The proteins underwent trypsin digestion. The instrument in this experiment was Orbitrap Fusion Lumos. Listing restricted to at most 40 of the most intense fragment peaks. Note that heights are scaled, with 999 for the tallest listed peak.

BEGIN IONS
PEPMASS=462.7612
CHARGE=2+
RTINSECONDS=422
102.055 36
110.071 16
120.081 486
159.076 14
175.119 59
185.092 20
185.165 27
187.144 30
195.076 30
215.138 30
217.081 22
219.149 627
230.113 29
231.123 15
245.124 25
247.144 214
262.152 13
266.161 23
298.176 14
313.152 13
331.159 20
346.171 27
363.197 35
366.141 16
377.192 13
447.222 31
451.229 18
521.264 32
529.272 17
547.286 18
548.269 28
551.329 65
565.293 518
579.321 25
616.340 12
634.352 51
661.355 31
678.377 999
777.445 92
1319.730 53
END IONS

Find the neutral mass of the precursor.
Subtract 1.00728 from the m/z and multiply the result by 2: 923.508 Da.

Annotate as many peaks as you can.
[(175.119, "y1"), (262.152, "y2"), (363.197, "y3"), (565.293, "y5"), (678.377, "y6"), (777.445, "y7"), (247.144, "b2"), (245.124, "y2-NH3"), (346.171, "y3-NH3"), (447.222, "y4-NH3"), (547.286, "y5-H2O"), (548.269, "y5-NH3"), (661.355, "y6-NH3"), (219.149, "a2"), (187.144, "int. IT-CO"), (215.138, "int. IT"), (120.081, "F immonium")]

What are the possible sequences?
FVITTTSR (confident)

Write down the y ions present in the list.
y1, y2, y3, y5, y6 and y7.

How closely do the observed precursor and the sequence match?
theoretical_mz=462.7611; error=+0.2 ppm.